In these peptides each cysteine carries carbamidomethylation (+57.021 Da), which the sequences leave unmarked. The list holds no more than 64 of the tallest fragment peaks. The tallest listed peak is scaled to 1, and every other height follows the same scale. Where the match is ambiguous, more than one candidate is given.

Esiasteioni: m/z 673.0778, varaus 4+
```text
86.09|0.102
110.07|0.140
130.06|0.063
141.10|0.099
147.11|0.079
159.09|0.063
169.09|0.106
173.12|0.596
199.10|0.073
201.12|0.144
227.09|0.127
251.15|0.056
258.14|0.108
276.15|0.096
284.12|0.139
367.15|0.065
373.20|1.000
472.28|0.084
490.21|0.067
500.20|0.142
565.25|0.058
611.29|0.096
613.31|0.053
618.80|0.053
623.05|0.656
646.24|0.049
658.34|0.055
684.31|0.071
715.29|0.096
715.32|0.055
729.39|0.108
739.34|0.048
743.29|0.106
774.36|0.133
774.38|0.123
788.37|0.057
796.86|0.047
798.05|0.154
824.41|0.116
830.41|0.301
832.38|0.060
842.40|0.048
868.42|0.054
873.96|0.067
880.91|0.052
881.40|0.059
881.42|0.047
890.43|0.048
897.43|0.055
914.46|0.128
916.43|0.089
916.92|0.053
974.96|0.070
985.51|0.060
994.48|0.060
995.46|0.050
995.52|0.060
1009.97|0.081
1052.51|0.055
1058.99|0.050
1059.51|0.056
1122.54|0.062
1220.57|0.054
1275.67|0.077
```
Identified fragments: 472.28 is y4, 623.05 is y22^4+, 729.39 is y6, 774.38 is y20^3+, 798.05 is y21^3+, 824.41 is y14^2+, 830.41 is y22^3+, 873.96 is y15^2+, 897.43 is y8-NH3, 914.46 is y8, 916.92 is b17^2+, 985.51 is y9, 995.52 is y17^2+
First choice: SLPADTDGWVHLQFHAGQAWVPEK (confidence 90%)
Modifications: none
Formula: C124H177N33O35
Theoretical neutral mass: 2688.3085 Da
Explained intensity: 27%
Cleavages seen: 11 of 23
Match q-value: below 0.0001
Protein's organism: Homo sapiens
Order not fixed by the main ion series: S1-L2, D5-D7, G8-W9, H11-H15, A19-W20, V21-K24

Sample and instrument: Origin (species): Homo sapiens. Recorded for this sample: strain: induced pluripotent stem cell line 606A1, passage 46; material: cell lysate. The peptides result from digestion with trypsin. Spectrometer: TripleTOF 5600.